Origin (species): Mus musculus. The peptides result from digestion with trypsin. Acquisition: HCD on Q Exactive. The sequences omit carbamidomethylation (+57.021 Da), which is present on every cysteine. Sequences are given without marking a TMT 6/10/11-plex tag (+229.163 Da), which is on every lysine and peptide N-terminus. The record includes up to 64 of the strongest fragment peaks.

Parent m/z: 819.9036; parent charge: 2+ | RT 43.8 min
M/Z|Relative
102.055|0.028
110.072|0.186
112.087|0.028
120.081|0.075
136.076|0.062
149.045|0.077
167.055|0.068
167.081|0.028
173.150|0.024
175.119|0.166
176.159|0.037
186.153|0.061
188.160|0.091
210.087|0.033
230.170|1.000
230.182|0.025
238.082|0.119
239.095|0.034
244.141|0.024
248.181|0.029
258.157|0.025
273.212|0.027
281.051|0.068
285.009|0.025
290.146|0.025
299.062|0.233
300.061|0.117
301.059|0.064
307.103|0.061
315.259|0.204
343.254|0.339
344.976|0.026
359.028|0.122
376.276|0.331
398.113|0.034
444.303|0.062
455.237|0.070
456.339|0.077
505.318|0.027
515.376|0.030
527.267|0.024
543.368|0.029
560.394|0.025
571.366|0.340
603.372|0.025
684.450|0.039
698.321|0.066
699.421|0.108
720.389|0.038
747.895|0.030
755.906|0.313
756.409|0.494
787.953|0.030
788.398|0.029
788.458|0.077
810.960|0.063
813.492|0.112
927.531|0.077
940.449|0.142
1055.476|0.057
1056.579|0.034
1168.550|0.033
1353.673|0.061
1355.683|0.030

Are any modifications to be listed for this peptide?
Yes; oxidation on M9 and oxidation on M10.

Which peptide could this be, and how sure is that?
LLDLENENM[+15.9949]M[+15.9949]R (confidence 0.99)

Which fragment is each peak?
175.119 [y1], 343.254 [b1], 456.339 [b2], 571.366 [b3], 684.450 [b4], 813.492 [b5], 927.531 [b6], 1056.579 [b7], 258.157 [y2-CH4SO], 315.259 [a1], 543.368 [a3], 102.055 [E immonium], 112.087 [R-NH3 immonium], 230.170 [tag ion]

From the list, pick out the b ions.
b1, b2, b3, b4, b5, b6 and b7.

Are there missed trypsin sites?
There are none.

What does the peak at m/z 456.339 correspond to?
The signal at m/z 456.339 is annotated b2: the first 2 residues (LL), charge 1+.

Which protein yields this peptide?
Formin-like protein 3 (Fmnl3, Q6ZPF4), residues 412 to 422.